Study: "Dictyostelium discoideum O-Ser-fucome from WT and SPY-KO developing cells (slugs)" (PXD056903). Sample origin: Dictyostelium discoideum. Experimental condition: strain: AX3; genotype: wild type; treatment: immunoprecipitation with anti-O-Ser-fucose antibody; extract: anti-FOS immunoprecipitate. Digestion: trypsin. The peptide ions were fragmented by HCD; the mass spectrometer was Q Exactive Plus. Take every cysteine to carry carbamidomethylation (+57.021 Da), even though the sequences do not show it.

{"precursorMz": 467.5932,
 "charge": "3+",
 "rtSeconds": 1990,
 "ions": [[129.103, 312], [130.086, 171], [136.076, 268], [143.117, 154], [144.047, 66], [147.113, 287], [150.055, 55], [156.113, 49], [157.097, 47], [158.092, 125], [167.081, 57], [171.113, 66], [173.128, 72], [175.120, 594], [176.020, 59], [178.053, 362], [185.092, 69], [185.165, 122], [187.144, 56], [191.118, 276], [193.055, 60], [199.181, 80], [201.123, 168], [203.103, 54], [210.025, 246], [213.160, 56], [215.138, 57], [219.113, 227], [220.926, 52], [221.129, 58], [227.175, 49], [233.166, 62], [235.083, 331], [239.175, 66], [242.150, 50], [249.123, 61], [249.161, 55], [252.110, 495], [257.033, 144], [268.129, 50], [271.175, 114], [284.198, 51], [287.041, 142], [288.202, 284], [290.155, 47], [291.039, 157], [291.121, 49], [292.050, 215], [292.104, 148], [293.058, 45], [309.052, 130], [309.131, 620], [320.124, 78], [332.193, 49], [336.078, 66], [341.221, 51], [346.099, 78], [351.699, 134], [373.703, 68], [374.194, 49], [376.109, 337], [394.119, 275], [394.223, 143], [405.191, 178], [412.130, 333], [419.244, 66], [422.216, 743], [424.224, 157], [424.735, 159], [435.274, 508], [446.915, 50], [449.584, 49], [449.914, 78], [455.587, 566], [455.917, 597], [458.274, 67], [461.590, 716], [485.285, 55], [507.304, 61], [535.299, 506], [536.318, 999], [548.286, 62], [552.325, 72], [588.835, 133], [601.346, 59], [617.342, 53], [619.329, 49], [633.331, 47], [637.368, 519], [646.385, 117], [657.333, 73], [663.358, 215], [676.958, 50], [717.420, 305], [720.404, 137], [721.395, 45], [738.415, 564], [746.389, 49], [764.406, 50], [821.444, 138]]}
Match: NHGLLQTTTFLR
Reliability: 99%
PTMs: none; Molecular formula: C62H101N19O18; Precursor mass error: +0.4 ppm; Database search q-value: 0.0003; Order taken from the database: N1-H2
Peak annotations: 143.117 -> int. GL-CO, 158.092 -> y1-NH3, 171.113 -> int. GL, 175.120 -> y1, 185.092 -> int. TT-H2O, 199.181 -> int. LL-CO, 203.103 -> int. TT, 221.129 -> int. TF-CO, 227.175 -> int. LL, 235.083 -> b2-NH3, 242.150 -> int. LQ, 249.123 -> int. TF, 252.110 -> b2, 271.175 -> y2-NH3, 284.198 -> int. GLL, 288.202 -> y2, 291.121 -> b3-H2O, 292.104 -> b3-NH3, 309.131 -> b3, 373.703 -> b7-H2O++, 374.194 -> b7-NH3++, 394.223 -> a4, 405.191 -> b4-NH3, 422.216 -> b4, 424.224 -> b8-H2O++, 424.735 -> y7-H2O++, 435.274 -> y3, 461.590 -> precursor-H2O+++, 507.304 -> a5, 535.299 -> b5, 536.318 -> y4, 548.286 -> b10-H2O++, 637.368 -> y5, 663.358 -> b6, 720.404 -> y6-H2O, 721.395 -> y6-NH3, 738.415 -> y6, 746.389 -> b7-H2O, 764.406 -> b7